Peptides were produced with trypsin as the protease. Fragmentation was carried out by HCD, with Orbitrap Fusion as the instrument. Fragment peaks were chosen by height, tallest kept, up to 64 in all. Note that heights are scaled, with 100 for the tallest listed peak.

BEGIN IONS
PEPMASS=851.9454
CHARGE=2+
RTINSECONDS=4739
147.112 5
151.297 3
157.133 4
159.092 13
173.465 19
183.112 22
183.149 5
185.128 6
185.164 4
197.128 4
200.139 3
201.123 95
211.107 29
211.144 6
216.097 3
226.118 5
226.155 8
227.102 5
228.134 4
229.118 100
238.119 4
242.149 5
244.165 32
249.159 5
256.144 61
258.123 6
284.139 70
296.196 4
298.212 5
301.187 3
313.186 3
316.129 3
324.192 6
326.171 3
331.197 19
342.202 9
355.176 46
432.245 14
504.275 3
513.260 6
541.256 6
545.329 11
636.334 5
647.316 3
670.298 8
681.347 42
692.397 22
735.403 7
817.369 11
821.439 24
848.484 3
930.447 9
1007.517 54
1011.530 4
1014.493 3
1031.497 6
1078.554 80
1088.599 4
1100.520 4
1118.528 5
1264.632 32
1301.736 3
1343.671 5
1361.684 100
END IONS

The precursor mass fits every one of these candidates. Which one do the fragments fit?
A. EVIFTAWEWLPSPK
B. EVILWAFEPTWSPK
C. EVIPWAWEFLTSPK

C, which is EVIPWAWEFLTSPK. Matched b and y ions: 7 for A, 7 for B and 14 for C.

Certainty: 99%
Interpreted peaks: y(1) at 147.112 | imm. W at 159.092 | int. IP-CO at 183.149 | a(2) at 201.123 | b(2)-H2O at 211.107 | int. IP at 211.144 | y(2)-H2O at 226.155 | b(2) at 229.118 | y(2) at 244.165 | int. PW-CO at 256.144 | int. WA at 258.123 | int. PW at 284.139 | y(3)-H2O at 313.186 | int. WE at 316.129 | b(3)-H2O at 324.192 | y(3) at 331.197 | b(3) at 342.202 | int. PWA at 355.176 | y(4) at 432.245 | int. PWAW at 541.256 | y(5) at 545.329 | int. PWAWE at 670.298 | y(11)(2+) at 681.347 | y(6) at 692.397 | int. PWAWEF at 817.369 | y(7) at 821.439 | y(8) at 1007.517 | y(9) at 1078.554 | y(10) at 1264.632 | y(11)-H2O at 1343.671 | y(11) at 1361.684